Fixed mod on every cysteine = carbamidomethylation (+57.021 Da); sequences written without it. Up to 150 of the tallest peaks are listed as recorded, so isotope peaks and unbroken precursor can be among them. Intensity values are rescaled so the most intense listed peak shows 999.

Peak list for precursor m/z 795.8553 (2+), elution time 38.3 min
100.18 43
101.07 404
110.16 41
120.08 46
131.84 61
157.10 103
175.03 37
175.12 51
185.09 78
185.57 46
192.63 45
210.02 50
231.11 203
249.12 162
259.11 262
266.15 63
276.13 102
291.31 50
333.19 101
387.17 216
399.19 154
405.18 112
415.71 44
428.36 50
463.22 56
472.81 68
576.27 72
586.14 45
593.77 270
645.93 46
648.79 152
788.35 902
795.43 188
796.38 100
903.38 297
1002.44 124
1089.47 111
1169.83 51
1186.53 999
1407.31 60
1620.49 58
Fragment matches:
| m/z | ion |
|---|---|
| 175.12 | y1 |
| 333.19 | y3 |
| 576.27 | y5 |
| 788.35 | y7 |
| 903.38 | y8 |
| 1002.44 | y9 |
| 1089.47 | y10 |
| 1186.53 | y11 |
| 593.77 | y11^2 |
| 405.18 | b3 |
| 648.79 | y12-H2O^2 |
| 259.11 | b2-H2O |
| 387.17 | b3-H2O |
| 249.12 | a2 |
| 157.10 | PS-CO internal |
| 185.09 | PS internal |
| 276.13 | FQ internal |
| 399.19 | PSVD internal |
| 101.07 | immonium Q |
| 120.08 | immonium F |
Top candidate: EFQPSVDPDQDASR (confidence 0.99)
Chemical formula: C66H99N19O27 | Bond coverage: 8 of 13 | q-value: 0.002 | Peptide ends: one end was not made by the enzyme

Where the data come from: This one is from Sus scrofa domesticus. Sample conditions: material: cerebellar synaptosome AMPA receptor complexes; treatment: GluA4 nanobody (Nb74) pull-down. Proteins were proteolysed with trypsin. Measured on Q Exactive Plus (HCD).